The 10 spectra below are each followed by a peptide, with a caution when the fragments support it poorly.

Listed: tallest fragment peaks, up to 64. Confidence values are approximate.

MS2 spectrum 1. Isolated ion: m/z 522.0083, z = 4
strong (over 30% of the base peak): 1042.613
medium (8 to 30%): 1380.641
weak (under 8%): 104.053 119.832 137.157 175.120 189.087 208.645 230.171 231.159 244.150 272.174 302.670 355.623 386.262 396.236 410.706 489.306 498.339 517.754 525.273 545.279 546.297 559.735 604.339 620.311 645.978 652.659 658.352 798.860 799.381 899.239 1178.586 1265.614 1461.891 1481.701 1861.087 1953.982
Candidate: MK(+229.16)DTDSEEEIREAFR - near certain, 99%
Share of listed intensity explained: 29%
Observed mass: 2084.004 Da
Order not fixed by the main ion series: I10-F14
Assignments: 104.053 [Imm-M] | 175.120 [y1] | 230.171 [tag ion] | 302.670 [b3++] | 396.236 [y6++] | 410.706 [b5++] | 489.306 [b2] | 517.754 [parent-NH3++++] | 525.273 [y8++] | 604.339 [b3] | 798.860 [y13++] | 1178.586 [y9] | 1265.614 [y10] | 1380.641 [y11] | 1481.701 [y12] | 1953.982 [y14]

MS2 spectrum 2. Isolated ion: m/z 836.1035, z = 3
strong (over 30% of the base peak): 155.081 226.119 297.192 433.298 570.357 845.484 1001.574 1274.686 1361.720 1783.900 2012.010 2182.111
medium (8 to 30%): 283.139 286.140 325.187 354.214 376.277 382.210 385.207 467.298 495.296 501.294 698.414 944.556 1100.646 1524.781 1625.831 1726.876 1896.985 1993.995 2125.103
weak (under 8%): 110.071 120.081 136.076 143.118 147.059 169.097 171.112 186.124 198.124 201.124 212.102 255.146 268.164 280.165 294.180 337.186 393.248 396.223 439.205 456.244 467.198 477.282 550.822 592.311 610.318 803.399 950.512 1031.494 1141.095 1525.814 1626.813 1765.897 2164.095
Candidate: GPAVGIDLGTTYSC(+71.04)VGVFQHGK(+229.16) - near certain, 99%
Share of listed intensity explained: 90%
Taxon: Mus musculus
Observed mass: 2505.289 Da
Order not fixed by the main ion series: G1-P2
Assignments: 110.071 [Imm-H] | 120.081 [Imm-F] | 136.076 [Imm-Y] | 143.118 [internal AV-CO] | 155.081 [b2] | 169.097 [internal PA] | 171.112 [internal AV] | 198.124 [a3] | 226.119 [b3] | 268.164 [internal PAV] | 286.140 [internal GID] | 297.192 [a4] | 325.187 [b4] | 354.214 [a5] | 376.277 [y1] | 382.210 [b5] | 385.207 [internal VGID] | 433.298 [y2] | 467.298 [a6] | 477.282 [b6-H2O] | 495.296 [b6] | 501.294 [y7++] | 550.822 [y8++] | 570.357 [y3] | 592.311 [b7-H2O] | 610.318 [b7] | 698.414 [y4] | 845.484 [y5] | 944.556 [y6] | 1001.574 [y7] | 1100.646 [y8] | 1141.095 [y19++] | 1274.686 [y9] | 1361.720 [y10] | 1524.781 [y11] | 1625.831 [y12] | 1726.876 [y13] | 1765.897 [y14-H2O] | 1783.900 [y14] | 1896.985 [y15] | 1993.995 [y16-H2O] | 2012.010 [y16] | 2125.103 [y17] | 2164.095 [y18-H2O] | 2182.111 [y18]

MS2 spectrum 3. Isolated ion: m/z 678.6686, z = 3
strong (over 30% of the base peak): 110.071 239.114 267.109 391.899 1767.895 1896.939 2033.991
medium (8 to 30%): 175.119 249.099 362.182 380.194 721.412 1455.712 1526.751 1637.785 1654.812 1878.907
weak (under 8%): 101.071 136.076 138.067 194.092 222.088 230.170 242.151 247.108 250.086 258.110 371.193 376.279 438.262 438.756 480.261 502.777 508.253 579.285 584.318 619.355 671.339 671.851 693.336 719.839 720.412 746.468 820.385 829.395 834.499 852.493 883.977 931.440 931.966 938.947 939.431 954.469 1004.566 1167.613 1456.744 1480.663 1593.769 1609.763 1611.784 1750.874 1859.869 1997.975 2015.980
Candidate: HELQANC(+71.04)YEEVK(+229.16)DR - near certain, 99%
Share of listed intensity explained: 79%
Taxon: Mus musculus
Observed mass: 2032.984 Da
Order not fixed by the main ion series: V11-D13
Assignments: 101.071 [Imm-Q] | 110.071 [Imm-H] | 136.076 [Imm-Y] | 175.119 [y1] | 230.170 [tag ion] | 239.114 [a2] | 242.151 [internal LQ] | 249.099 [b2-H2O] | 267.109 [b2] | 362.182 [b3-H2O] | 371.193 [internal ELQ] | 380.194 [b3] | 438.262 [y5++] | 480.261 [a4] | 508.253 [b4] | 579.285 [b5] | 584.318 [y7++] | 671.339 [y8++] | 693.336 [b6] | 746.468 [y4] | 1004.566 [y6] | 1167.613 [y7] | 1455.712 [y9] | 1526.751 [y10] | 1637.785 [y11-NH3] | 1654.812 [y11] | 1750.874 [y12-NH3] | 1767.895 [y12] | 1859.869 [b13] | 1896.939 [y13] | 2033.991 [parent]

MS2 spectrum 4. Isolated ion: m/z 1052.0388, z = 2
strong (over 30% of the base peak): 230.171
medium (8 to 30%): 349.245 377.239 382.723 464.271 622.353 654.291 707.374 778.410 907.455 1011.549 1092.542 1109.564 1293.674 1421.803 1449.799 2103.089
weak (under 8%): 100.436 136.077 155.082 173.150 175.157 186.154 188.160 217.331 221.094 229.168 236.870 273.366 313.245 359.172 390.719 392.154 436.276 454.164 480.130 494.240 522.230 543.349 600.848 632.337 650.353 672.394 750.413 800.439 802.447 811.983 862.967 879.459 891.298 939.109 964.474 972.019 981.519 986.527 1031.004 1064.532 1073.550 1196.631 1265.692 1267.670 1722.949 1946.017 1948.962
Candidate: (+229.16)-FSWGAEGQK(+229.16)PGFGYGG - near certain, 99%
Share of listed intensity explained: 69%
Observed mass: 2102.063 Da
Order not fixed by the main ion series: P10-G11, F12-G16
Assignments: 136.077 [Imm-Y] | 230.171 [tag ion] | 349.245 [a1] | 359.172 [internal PGFG] | 377.239 [b1] | 436.276 [a2] | 464.271 [b2] | 543.349 [internal GQK(+229.16)] | 622.353 [a3] | 632.337 [b3-H2O] | 650.353 [b3] | 654.291 [y7] | 672.394 [internal EGQK(+229.16)] | 707.374 [b4] | 750.413 [a5] | 778.410 [b5] | 802.447 [b11++] | 879.459 [a6] | 907.455 [b6] | 964.474 [b7] | 1011.549 [y8] | 1092.542 [b8] | 1196.631 [y10] | 1421.803 [a9] | 1449.799 [b9] | 2103.089 [parent]

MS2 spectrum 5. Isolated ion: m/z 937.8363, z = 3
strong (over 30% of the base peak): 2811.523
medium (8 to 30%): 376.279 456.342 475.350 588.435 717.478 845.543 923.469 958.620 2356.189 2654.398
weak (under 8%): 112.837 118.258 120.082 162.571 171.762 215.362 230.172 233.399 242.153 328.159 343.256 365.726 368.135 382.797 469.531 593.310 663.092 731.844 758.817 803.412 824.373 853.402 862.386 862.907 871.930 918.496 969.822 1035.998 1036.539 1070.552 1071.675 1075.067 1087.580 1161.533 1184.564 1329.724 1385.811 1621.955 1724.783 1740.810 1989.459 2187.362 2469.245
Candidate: VQHDLSSGVFNNQENAIIQEIVK(+229.16) - near certain, 99%
Share of listed intensity explained: 64%
Taxon: Mus musculus
Observed mass: 2810.487 Da
Order not fixed by the main ion series: V1-L5, S6-V9, N12-Q13, E14-A16
Assignments: 120.082 [Imm-F] | 230.172 [tag ion] | 376.279 [y1] | 475.350 [y2] | 588.435 [y3] | 593.310 [b5] | 717.478 [y4] | 845.543 [y5] | 862.386 [b16-NH3++] | 923.469 [b9] | 958.620 [y6] | 1070.552 [b10] | 1184.564 [b11] | 1385.811 [y10] | 1740.810 [b16] | 2811.523 [parent]

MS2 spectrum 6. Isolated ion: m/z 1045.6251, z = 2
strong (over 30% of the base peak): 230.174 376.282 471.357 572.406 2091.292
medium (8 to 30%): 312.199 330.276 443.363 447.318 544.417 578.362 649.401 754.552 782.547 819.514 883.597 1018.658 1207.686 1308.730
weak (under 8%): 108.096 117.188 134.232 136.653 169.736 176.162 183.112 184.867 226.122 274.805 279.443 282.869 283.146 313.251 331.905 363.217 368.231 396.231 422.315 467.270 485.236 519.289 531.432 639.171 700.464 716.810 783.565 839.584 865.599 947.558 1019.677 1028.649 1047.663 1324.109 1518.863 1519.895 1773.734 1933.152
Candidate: K(+229.16)LTPITYPQGLAMAK(+229.16) - near certain, 98%
Share of listed intensity explained: 75%
Taxon: Mus musculus
Observed mass: 2089.236 Da
Order not fixed by the main ion series: K1-L2, P4-I5, Y7-P8, G10-L11
Assignments: 226.122 [internal PQ] | 230.174 [tag ion] | 283.146 [internal PQG] | 312.199 [internal LTP] | 330.276 [a1] | 376.282 [y1] | 396.231 [internal PQGL] | 443.363 [a2] | 447.318 [y2] | 467.270 [internal PQGLA] | 471.357 [b2] | 544.417 [a3] | 572.406 [b3] | 578.362 [y3] | 649.401 [y4] | 754.552 [a5] | 782.547 [b5] | 819.514 [y6] | 883.597 [b6] | 947.558 [y7] | 1028.649 [b7-H2O] | 1207.686 [y9] | 1308.730 [y10] | 1518.863 [y12]

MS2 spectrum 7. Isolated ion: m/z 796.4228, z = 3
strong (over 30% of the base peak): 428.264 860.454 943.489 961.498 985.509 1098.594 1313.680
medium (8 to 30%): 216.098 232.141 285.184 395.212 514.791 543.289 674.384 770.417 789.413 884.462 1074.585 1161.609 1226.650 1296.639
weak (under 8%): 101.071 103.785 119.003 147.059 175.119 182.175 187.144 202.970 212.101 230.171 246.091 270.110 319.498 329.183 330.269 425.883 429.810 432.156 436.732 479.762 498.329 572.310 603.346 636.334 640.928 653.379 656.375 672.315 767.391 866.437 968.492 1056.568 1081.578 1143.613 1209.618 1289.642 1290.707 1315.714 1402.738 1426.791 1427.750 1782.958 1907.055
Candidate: K(+229.16)AC(+71.04)ADATLSQITNNIDPVGR - near certain, 99%
Share of listed intensity explained: 84%
Taxon: Mus musculus
Observed mass: 2386.247 Da
Order not fixed by the main ion series: K1-C3, P17-V18
Assignments: 101.071 [Imm-Q] | 175.119 [y1] | 216.098 [internal SQ] | 230.171 [tag ion] | 232.141 [y2] | 246.091 [internal AC(+71.04)] | 329.183 [b4-NH3++] | 330.269 [a1] | 395.212 [b5++] | 428.264 [y4] | 432.156 [internal AC(+71.04)AD] | 543.289 [y5] | 572.310 [b9-H2O++] | 603.346 [b3] | 636.334 [b10-H2O++] | 656.375 [y6] | 674.384 [b4] | 770.417 [y7] | 789.413 [b5] | 860.454 [b6] | 866.437 [b14++] | 884.462 [y8] | 943.489 [b7-H2O] | 961.498 [b7] | 968.492 [y9-NH3] | 985.509 [y9] | 1056.568 [b8-H2O] | 1074.585 [b8] | 1081.578 [y10-NH3] | 1098.594 [y10] | 1143.613 [b9-H2O] | 1161.609 [b9] | 1209.618 [y11-NH3] | 1226.650 [y11] | 1296.639 [y12-NH3] | 1313.680 [y12] | 1402.738 [b11]

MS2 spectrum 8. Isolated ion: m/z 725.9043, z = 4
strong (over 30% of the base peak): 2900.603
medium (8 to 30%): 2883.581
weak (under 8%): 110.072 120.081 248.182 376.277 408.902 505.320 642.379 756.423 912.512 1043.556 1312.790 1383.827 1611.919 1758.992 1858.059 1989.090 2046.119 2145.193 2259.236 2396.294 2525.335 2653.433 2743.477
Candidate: GDFIALDLGGSSFRILRVQVNHEK(+229.16) - toss-up, 60%
Observed mass: 2899.588 Da
Assignments: 110.072 [Imm-H] | 120.081 [Imm-F] | 376.277 [y1] | 505.320 [y2] | 642.379 [y3] | 756.423 [y4] | 2046.119 [b19] | 2145.193 [b20] | 2259.236 [b21] | 2396.294 [b22] | 2525.335 [b23] | 2900.603 [parent]

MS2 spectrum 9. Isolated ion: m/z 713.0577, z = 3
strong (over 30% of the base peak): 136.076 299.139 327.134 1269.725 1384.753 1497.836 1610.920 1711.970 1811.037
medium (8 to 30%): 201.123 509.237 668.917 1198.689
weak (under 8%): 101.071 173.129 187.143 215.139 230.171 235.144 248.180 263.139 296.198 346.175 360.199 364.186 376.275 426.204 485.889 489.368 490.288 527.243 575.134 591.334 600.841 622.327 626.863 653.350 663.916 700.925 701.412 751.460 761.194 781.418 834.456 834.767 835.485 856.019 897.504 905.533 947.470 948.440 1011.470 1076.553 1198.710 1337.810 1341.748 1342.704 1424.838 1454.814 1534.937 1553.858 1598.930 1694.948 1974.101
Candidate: YYVTIIDAPGHRDFIK(+229.16) - near certain, 99%
Share of listed intensity explained: 85%
Taxon: Mus musculus
Observed mass: 2136.151 Da
Order not fixed by the main ion series: P9-R12, D13-I15
Assignments: 136.076 [Imm-Y] | 173.129 [internal VT-CO] | 187.143 [internal TI-CO] | 201.123 [internal VT] | 215.139 [internal TI] | 230.171 [tag ion] | 235.144 [internal YV-CO] | 263.139 [internal YV] | 299.139 [a2] | 327.134 [b2] | 346.175 [internal YVT-H2O] | 364.186 [internal YVT] | 376.275 [y1] | 426.204 [b3] | 509.237 [b4-H2O] | 591.334 [y8-NH3++] | 622.327 [b5-H2O] | 751.460 [y4] | 897.504 [y14-NH3++] | 1198.689 [y8] | 1269.725 [y9] | 1384.753 [y10] | 1497.836 [y11] | 1610.920 [y12] | 1694.948 [y13-NH3] | 1711.970 [y13] | 1811.037 [y14] | 1974.101 [y15]

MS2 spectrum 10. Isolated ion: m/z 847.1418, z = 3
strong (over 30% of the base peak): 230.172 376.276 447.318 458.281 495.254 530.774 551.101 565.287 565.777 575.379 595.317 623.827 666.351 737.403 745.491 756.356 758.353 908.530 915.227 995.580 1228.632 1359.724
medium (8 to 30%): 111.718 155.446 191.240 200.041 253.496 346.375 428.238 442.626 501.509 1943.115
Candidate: (+229.16)-VYC(+71.04)PPEASVLLASYAVQAK(+229.16) at M+1 - very likely, 90%
Share of listed intensity explained: 46%
Taxon: Mus musculus
Observed mass: 2538.404 Da (M+1 peak)
Order not fixed by the main ion series: Y2-C3, P4-L10, L11-A12, A15-V16
Assignments: 230.172 [tag ion] | 376.276 [y1] | 447.318 [y2] | 575.379 [y3] | 666.351 [b3] | 737.403 [y18+++] | 745.491 [y5] | 908.530 [y6] | 995.580 [y7] | 1228.632 [b9-H2O] | 1359.724 [b10]

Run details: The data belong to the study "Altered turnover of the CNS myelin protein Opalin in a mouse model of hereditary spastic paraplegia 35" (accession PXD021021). The biological source of the sample is Mus musculus. The enzyme used for digestion was trypsin. Mass spectrometer: LTQ Orbitrap Velos. The peak lists were processed by MaxQuant, which moves fragments of known charge to their 1+ m/z.